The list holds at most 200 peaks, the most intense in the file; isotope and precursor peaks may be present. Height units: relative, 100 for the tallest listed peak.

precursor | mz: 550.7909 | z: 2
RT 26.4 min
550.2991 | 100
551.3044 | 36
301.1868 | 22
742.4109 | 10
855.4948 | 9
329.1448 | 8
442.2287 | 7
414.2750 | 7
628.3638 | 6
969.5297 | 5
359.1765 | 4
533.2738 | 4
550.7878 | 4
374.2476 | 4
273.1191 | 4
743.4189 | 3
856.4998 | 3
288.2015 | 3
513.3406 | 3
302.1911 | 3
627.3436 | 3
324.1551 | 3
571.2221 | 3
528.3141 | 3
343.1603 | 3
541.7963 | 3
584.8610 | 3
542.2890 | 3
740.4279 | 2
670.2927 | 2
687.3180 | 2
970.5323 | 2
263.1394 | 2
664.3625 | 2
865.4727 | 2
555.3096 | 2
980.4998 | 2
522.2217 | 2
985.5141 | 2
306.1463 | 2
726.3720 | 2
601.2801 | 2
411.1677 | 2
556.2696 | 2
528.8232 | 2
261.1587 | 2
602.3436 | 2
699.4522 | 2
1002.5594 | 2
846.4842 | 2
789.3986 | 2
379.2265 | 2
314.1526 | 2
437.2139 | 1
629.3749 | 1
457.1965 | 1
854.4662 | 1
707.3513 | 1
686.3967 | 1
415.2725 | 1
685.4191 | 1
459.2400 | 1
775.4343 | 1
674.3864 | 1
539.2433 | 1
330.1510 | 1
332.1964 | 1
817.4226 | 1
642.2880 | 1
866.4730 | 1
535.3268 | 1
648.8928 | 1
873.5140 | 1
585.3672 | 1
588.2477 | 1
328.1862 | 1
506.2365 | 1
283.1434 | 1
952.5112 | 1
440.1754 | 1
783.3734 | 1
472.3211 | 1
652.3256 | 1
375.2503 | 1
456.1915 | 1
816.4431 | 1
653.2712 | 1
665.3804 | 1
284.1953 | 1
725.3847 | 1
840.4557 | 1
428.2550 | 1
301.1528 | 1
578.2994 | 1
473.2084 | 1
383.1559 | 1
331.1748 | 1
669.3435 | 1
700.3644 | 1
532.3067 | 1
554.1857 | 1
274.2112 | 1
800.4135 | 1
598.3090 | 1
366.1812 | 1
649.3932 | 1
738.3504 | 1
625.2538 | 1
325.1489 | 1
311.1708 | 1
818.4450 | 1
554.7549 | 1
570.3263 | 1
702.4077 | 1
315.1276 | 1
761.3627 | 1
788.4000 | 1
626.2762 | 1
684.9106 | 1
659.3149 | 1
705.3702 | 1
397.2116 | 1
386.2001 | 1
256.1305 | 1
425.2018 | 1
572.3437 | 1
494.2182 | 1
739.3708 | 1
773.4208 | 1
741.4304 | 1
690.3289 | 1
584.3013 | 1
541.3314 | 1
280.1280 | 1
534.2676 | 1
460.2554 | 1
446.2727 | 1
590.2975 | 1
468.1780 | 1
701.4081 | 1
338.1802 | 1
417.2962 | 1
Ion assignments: y3 301.19, y4 414.28, y5 513.34, y6 628.36, y7 742.41, y8 855.49, y8++ 428.26, y9 969.53, b3 359.18, b4 473.21, b5 588.25, b6 687.32, b7 800.41, b9 985.51, y7-NH3 725.38, y9-NH3 952.51, b4-NH3 456.19, b5-NH3 571.22, b6-NH3 670.29, b7-NH3 783.37, a3 331.17, a6 659.31, precursor-H2O++ 541.80, precursor-NH3++ 542.29, DVI internal 328.19, NDV internal 329.14, LND internal 343.16, LNDV internal 442.23, y3 M+1 302.19, NDV internal M+1 330.15, y7 M+1 743.42, y8 M+1 856.50, y9 M+1 970.53
Top candidate: MNLNDVIKGP
Confidence: very strong, 99%
Modifications: none
Formula: C47H81N13O15S
Monoisotopic mass: 1099.5696 Da
Precursor error: -2.1 ppm
Bond coverage: 8 of 9
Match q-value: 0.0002
Source protein: Large ribosomal subunit protein uL23 (rplW, Q1D773)
Taxon: Myxococcus xanthus
Measured neutral mass: 1099.567 Da

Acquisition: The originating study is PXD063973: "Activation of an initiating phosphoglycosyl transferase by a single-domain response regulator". Sample from Myxococcus xanthus DK 1622. Recorded for this sample: strain: DK1622 background; material: cells. Proteins were proteolysed with trypsin. Fragmentation: HCD; instrument: Orbitrap Exploris 480.